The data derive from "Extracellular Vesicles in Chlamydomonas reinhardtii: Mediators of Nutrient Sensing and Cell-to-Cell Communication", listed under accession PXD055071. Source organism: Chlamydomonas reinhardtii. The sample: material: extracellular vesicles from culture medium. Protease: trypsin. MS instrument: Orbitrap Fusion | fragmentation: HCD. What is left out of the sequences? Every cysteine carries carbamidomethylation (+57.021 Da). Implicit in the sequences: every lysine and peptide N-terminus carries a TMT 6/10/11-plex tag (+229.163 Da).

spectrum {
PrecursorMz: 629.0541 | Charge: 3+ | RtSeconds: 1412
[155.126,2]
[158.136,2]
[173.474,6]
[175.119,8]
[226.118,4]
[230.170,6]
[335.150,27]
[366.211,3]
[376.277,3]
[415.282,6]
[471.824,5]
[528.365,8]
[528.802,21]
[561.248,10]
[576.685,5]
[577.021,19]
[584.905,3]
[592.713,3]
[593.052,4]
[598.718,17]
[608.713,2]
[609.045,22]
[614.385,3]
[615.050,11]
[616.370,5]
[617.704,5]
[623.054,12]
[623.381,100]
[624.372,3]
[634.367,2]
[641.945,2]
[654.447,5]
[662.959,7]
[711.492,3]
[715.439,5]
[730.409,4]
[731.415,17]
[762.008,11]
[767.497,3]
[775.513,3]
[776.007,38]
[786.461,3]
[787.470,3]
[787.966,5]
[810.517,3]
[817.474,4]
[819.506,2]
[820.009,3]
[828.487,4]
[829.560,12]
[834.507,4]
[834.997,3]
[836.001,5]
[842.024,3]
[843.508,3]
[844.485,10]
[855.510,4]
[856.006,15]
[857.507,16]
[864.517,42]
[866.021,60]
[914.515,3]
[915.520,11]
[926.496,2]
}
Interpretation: KLELLIRPECR
Chance of being right: 99%
Competing matches: none in contention
Elemental formula: C78[13C]8H151N21[15N]2O21S; Calculated mass: 1884.1385 Da; Explained intensity: 42%; Backbone bonds with an ion: 8 of 10; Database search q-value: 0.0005; Order not fixed by the main ion series: K1-E3
Marked peaks:
623.381	p-NH3^3
776.007	b9^2
335.150	y2
528.802	y8^2
623.054	p-H2O^3
829.560	b3
561.248	y4
175.119	y1
528.365	b5^2
662.959	b7^2
415.282	b3^2
230.170	intact tag
654.447	b7-NH3^2
471.824	b4^2
584.905	b6^2
711.492	b8^2
767.497	b9-NH3^2
926.496	y7-NH3